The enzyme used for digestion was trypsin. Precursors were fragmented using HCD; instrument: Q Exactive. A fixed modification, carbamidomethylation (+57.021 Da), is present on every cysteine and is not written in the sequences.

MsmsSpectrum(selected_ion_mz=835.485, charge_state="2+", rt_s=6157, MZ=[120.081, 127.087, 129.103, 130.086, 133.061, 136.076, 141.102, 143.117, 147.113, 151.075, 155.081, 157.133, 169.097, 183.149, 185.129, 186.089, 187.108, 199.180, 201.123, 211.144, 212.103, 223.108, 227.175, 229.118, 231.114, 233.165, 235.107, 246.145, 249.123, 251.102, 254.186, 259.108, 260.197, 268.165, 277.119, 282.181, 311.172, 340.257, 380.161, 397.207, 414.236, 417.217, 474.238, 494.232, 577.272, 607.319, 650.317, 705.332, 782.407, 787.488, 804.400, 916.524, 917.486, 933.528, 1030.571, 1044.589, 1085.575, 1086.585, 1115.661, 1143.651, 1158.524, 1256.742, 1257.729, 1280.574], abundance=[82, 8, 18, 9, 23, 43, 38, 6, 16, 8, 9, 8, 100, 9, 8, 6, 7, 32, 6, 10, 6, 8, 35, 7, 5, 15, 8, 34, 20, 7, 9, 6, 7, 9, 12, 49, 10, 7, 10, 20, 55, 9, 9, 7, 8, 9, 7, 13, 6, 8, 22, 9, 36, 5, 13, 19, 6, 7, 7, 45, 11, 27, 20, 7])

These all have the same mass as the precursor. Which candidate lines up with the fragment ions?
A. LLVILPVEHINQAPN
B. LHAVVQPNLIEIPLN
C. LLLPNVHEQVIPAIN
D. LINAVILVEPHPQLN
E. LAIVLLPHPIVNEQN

Best fit: C

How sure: firm
Peaks accounted for: 133.06 (y1), 246.15 (y2), 414.24 (y4), 227.18 (b2), 340.26 (b3), 787.49 (b7), 916.52 (b8), 1044.59 (b9), 1143.65 (b10), 1256.74 (b11), 229.12 (y2-NH3), 397.21 (y4-NH3), 199.18 (a2), 1115.66 (a10), 282.18 (int(IPA)), 311.17 (int(PNV)), 494.23 (int(VHEQ)), 577.27 (int(PNVHE)), 705.33 (int(PNVHEQ))